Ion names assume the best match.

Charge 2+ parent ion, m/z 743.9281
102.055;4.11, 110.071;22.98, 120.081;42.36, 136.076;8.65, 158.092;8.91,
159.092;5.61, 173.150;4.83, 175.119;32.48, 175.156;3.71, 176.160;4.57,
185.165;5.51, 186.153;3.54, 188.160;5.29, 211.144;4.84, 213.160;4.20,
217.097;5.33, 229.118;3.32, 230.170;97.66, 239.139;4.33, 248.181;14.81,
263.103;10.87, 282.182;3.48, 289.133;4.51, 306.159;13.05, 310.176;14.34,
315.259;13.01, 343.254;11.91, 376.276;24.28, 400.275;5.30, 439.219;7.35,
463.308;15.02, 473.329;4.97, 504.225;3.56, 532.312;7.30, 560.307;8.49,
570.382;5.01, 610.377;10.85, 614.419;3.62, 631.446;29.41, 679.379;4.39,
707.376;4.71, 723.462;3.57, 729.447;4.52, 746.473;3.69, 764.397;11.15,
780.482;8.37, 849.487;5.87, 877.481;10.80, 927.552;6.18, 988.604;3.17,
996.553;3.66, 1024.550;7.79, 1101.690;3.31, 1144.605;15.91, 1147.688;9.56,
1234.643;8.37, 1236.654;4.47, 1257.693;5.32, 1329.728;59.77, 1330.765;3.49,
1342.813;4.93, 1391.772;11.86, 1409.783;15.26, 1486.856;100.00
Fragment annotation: y1 +K[+229.1629] 376.276 | y2 +S 463.308 | y3 +F 610.377 | y4 +L 723.462 | y5 +G 780.482 | y6 +F 927.552 | y8 +GC[+57.0215] 1144.605 | b1 +[+229.1629]-I 343.254 | b2 +G 400.275 | b3 +C[+57.0215] 560.307 | b4 +F 707.376 | b5 +G 764.397 | b6 +L 877.481 | b7 +F 1024.550 | a1 315.259 | a3 532.312 | a4 679.379 | a6 849.487 | a7 996.553 | precursor 1486.856 | imm F 120.081 | tag ion 230.170
Potential peptides:
1. [+229.1629]-IGC[+57.0215]FGLFSK[+229.1629] [0.80]
2. [+229.1629]-LGC[+57.0215]FGLFSK[+229.1629] [0.20]
Mass alone cannot separate the I and L versions.
Observed mass: 1485.842 Da

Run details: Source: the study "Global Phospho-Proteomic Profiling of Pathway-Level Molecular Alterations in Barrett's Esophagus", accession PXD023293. Sample organism: Homo sapiens. Sample conditions: material: esophageal biopsy; multiplexed: Barrett's esophagus, paired adjacent normal and non-Barrett's control biopsies. Cleaved with trypsin. Note that the instrument was Q Exactive HF-X. These are deconvoluted peaks, so an ion of higher charge, the precursor included, can appear at its 1+ m/z.